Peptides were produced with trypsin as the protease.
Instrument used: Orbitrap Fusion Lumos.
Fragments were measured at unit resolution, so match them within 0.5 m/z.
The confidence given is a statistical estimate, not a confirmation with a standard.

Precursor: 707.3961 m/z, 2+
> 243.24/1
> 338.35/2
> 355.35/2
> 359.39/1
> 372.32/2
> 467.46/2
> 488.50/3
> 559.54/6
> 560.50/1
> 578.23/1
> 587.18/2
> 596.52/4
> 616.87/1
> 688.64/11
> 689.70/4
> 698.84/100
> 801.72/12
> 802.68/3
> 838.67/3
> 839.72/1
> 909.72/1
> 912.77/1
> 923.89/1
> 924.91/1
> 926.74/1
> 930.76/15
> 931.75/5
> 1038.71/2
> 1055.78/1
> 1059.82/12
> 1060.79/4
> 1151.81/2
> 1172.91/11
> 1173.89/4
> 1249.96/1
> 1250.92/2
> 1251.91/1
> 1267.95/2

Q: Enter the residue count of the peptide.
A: The peptide is 12 residues long.

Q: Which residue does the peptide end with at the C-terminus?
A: K, lysine.

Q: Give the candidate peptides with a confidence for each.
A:
1. QLLEELEAELVK (0.99)

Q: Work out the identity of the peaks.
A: 698.84 [precursor-H2O^2+], 930.76 [y8], 1059.82 [y9], 801.72 [y7], 1172.91 [y10], 688.64 [y6], 559.54 [y5], 931.75 [y8 isotope], 596.52 [b5-NH3], 1173.89 [y10 isotope], 689.70 [y6 isotope], 1060.79 [y9 isotope], 802.68 [y7 isotope], 488.50 [y4], 838.67 [b7-NH3], 1250.92 [b11-NH3], 587.18 [y10^2+], 467.46 [b4-NH3], 1151.81 [b10-NH3], 338.35 [b3-NH3], 1038.71 [b9-NH3], 909.72 [b8-NH3], 1055.78 [b9], 560.50 [y5 isotope], 839.72 [b7-NH3 isotope], 926.74 [b8], 1251.91 [b11-NH3 isotope], 912.77 [y8-H2O]